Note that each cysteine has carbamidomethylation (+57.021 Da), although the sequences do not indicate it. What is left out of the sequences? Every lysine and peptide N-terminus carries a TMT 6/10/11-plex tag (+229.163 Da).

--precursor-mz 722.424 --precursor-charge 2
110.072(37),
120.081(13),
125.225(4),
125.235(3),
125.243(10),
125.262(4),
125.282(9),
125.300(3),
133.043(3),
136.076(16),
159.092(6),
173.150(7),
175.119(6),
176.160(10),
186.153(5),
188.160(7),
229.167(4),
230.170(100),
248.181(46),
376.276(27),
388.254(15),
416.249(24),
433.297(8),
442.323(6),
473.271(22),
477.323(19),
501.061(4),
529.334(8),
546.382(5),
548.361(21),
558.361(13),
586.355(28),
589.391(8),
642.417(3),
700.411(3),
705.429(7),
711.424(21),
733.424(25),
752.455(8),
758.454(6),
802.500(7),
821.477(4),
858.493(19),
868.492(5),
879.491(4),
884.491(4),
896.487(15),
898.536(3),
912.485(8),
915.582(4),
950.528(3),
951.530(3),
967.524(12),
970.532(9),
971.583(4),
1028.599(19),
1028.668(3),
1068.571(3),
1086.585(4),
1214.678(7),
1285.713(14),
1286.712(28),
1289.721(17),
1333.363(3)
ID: WGLFYATK
Assignment confidence: confident
Mods: only the fixed ones; Explained intensity: 56%; Cleavages seen: 7 of 7; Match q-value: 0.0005; Order taken from the database: none
Peaks accounted for:
- 120.081: immonium F
- 136.076: immonium Y
- 159.092: immonium W
- 230.170: tag ion
- 376.276: y1
- 388.254: a1
- 416.249: b1
- 473.271: b2
- 477.323: y2
- 548.361: y3
- 558.361: a3
- 586.355: b3
- 705.429: a4
- 711.424: y4
- 733.424: b4
- 858.493: y5
- 868.492: a5
- 896.487: b5
- 967.524: b6
- 971.583: y6
- 1028.599: y7
- 1068.571: b7

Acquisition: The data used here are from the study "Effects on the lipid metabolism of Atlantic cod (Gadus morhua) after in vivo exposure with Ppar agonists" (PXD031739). Derived from Gadus morhua. The enzyme used for digestion was trypsin. The fragmentation method was HCD, and the measurements were made on Q Exactive.